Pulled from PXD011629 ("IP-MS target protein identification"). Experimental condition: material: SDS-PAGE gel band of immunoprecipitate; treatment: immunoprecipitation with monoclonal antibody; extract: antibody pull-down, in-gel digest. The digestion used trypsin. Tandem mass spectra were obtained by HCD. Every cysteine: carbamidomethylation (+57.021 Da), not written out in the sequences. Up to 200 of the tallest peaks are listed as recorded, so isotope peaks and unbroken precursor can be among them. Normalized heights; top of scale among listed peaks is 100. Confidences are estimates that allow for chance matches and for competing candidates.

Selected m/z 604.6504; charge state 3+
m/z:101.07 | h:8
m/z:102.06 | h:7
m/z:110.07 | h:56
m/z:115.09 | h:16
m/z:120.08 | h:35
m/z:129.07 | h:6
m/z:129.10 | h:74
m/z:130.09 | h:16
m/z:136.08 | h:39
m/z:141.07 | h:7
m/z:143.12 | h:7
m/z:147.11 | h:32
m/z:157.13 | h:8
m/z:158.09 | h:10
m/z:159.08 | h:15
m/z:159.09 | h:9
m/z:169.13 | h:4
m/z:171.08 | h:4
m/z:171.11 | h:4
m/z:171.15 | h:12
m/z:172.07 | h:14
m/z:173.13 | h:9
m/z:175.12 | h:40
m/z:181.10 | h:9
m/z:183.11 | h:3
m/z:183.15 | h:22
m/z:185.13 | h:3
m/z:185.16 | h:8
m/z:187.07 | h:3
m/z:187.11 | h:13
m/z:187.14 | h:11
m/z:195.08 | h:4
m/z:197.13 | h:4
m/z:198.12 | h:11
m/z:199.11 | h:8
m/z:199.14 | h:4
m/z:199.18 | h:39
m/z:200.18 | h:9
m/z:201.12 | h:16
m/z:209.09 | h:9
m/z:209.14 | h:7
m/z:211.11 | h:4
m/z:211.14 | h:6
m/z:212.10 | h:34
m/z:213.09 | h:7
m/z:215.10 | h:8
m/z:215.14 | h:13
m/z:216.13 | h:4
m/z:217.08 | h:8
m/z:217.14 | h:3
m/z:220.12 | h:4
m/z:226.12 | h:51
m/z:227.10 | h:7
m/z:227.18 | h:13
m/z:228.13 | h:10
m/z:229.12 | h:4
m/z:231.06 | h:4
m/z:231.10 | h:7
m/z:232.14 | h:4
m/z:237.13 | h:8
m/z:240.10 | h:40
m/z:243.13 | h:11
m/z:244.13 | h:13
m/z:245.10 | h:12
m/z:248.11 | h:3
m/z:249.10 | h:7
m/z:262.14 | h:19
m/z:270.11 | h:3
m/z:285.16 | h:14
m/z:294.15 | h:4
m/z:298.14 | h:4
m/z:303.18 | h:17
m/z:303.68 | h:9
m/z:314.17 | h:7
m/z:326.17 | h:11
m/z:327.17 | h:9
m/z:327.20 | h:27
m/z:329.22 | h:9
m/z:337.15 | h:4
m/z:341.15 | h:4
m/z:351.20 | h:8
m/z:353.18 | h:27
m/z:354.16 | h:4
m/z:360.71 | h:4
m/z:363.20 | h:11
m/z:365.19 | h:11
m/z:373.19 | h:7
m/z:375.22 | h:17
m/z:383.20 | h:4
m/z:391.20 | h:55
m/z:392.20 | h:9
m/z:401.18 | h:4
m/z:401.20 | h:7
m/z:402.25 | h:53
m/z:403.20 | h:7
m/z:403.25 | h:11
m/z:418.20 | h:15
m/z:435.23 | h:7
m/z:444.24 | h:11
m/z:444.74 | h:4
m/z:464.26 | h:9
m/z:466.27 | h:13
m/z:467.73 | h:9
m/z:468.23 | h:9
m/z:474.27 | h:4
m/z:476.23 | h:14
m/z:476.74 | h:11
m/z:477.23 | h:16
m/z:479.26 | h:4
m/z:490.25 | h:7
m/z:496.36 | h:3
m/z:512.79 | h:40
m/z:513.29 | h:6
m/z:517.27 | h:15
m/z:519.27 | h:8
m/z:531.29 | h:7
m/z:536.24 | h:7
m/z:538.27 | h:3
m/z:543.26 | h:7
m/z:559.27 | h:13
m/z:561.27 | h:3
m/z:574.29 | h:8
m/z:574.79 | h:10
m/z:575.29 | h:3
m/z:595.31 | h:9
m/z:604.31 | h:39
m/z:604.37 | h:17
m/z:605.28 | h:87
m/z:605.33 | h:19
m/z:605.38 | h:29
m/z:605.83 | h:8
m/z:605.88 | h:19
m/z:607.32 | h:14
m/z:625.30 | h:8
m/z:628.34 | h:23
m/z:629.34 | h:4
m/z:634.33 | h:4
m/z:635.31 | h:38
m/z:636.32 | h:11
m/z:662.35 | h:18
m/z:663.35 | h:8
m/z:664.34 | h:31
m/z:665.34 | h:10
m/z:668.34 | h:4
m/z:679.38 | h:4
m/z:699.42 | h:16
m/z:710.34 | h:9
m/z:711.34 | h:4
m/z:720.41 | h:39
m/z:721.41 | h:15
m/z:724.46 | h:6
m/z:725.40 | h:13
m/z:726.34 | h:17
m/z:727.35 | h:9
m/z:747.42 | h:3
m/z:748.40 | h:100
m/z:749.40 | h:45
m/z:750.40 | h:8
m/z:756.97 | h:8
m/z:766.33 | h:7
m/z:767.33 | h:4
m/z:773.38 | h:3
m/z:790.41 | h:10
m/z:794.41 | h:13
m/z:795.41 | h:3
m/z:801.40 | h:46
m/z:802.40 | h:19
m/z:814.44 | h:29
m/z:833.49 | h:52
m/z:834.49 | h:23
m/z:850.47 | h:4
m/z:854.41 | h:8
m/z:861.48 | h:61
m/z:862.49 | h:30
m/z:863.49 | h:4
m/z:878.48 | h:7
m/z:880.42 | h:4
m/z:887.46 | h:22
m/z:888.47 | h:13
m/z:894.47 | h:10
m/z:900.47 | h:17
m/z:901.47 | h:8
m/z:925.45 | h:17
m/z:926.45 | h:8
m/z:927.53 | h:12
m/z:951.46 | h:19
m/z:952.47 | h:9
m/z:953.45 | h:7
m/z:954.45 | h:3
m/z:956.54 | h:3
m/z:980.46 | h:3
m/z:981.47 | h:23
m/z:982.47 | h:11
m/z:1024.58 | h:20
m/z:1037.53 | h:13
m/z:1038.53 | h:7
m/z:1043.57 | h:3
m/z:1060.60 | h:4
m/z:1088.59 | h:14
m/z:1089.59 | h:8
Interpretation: YRDTVLLPQTSFPM[Oxidation]K
Match probability: 0.99
Could also be: -
Elemental formula: C82H130N20O24S; Precursor mass error: +0.3 ppm; Share of listed intensity explained: 33%; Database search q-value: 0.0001
Peak annotations:
- 748.40: b6
- 129.10: y1-H2O
- 861.48: b7
- 391.20: y3
- 833.49: a7
- 749.40: b6 iso1
- 136.08: Y immonium
- 720.41: a6
- 635.31: b5
- 120.08: F immonium
- 147.11: y1
- 862.49: b7 iso1
- 327.20: y3-CH4SO
- 834.49: a7 iso1
- 887.46: y8-CH4SO
- 951.46: y8
- 662.35: y6-CH4SO
- 130.09: y1-NH3
- 721.41: a6 iso1
- 607.32: a5
- 476.23: y8++
- 888.47: y8-CH4SO iso1
- 636.32: b5 iso1
- 444.24: y8-CH4SO++
- 476.74: y8++ iso1
- 790.41: y7-CH4SO
- 392.20: y3 iso1
- 952.47: y8 iso1
- 327.17: internal PQT
- 854.41: y7
- 750.40: b6 iso2
- 663.35: y6-CH4SO iso1
- 625.30: y5
- 101.07: Q immonium
- 373.19: y3-H2O
- 536.24: b4
- 294.15: y2
- 474.27: y4-CH4SO
- 444.74: y8-CH4SO++ iso1
- 863.49: b7 iso2
- 538.27: y4
- 561.27: internal PQTSF